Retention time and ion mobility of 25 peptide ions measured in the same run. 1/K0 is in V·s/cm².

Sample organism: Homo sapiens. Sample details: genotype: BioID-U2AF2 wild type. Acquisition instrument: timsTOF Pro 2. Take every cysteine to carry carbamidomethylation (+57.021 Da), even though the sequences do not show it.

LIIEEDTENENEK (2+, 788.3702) RT 46.6 min; 1/K0 = 1.039
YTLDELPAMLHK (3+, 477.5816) RT 72.0 min; 1/K0 = 0.807
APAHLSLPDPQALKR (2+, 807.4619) RT 55.6 min; 1/K0 = 1.112
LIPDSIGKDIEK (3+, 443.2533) RT 54.9 min; 1/K0 = 0.807
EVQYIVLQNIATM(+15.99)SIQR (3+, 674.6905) RT 83.1 min; 1/K0 = 0.942
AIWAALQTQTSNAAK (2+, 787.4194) RT 63.3 min; 1/K0 = 1.068
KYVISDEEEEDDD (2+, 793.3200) RT 43.1 min; 1/K0 = 1.032
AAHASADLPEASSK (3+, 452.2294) RT 29.5 min; 1/K0 = 0.801
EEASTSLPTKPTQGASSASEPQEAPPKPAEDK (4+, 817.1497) RT 42.8 min; 1/K0 = 0.992
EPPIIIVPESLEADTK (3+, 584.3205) RT 84.1 min; 1/K0 = 0.906
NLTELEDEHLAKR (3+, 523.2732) RT 42.8 min; 1/K0 = 0.834
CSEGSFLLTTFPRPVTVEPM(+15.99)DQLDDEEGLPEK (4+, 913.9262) RT 88.5 min; 1/K0 = 0.962
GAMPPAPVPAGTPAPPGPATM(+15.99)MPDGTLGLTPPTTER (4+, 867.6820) RT 83.8 min; 1/K0 = 1.068
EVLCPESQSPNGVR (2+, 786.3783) RT 43.1 min; 1/K0 = 1.032
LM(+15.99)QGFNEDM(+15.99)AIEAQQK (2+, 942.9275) RT 50.5 min; 1/K0 = 1.142
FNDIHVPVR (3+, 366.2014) RT 47.2 min; 1/K0 = 0.777
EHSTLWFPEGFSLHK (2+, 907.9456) RT 73.8 min; 1/K0 = 1.139
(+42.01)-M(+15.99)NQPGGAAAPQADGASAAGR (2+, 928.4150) RT 39.8 min; 1/K0 = 1.166
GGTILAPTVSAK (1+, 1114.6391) RT 50.1 min; 1/K0 = 1.422
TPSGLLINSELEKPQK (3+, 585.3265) RT 57.6 min; 1/K0 = 0.877
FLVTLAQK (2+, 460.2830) RT 59.2 min; 1/K0 = 0.841
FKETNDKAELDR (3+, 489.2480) RT 26.0 min; 1/K0 = 0.814
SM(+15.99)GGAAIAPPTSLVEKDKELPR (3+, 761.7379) RT 58.1 min; 1/K0 = 1.025
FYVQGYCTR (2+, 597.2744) RT 48.6 min; 1/K0 = 0.942
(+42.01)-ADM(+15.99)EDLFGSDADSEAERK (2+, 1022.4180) RT 59.7 min; 1/K0 = 1.184